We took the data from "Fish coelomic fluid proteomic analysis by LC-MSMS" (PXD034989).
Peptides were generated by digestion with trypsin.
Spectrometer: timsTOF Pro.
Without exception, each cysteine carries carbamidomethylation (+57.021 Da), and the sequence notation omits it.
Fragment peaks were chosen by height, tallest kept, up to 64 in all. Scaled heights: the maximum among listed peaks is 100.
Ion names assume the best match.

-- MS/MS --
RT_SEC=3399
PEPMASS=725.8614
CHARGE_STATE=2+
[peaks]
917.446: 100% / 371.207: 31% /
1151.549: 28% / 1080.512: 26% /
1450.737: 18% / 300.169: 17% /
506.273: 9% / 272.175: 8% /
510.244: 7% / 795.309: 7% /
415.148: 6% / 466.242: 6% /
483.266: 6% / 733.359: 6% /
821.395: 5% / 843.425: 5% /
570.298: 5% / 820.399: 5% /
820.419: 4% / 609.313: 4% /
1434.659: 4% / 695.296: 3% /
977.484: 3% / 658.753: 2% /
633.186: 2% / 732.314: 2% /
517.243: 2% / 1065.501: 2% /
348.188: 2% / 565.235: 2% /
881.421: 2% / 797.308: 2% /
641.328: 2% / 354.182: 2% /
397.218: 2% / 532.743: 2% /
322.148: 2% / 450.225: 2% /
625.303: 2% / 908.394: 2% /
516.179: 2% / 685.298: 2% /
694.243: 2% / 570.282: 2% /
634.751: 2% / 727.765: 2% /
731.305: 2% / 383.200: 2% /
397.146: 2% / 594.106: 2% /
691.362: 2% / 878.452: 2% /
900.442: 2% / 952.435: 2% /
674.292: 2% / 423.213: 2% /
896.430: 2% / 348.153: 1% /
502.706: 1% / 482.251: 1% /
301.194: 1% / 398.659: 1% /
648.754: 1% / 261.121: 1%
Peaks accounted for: {"internal YP": 261.121, "a2": 272.175, "b2": 300.169, "internal YPS": 348.153, "b3": 371.207, "y8-H2O++": 450.225, "y4-NH3": 466.242, "y4": 483.266, "y5": 570.298, "y6": 733.359, "y7": 820.399, "b7": 881.421, "y8": 917.446, "b9": 1065.501, "y9": 1080.512, "y10": 1151.549}
Best hit: WLAYPSYSPPNR [99%]
Calculated monoisotopic mass: 1449.7041 Da
Explained intensity: 64%
Bond coverage: 8 of 11
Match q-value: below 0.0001
Neutral mass: 1449.708 Da
Order taken from the database: W1-L2, P10-R12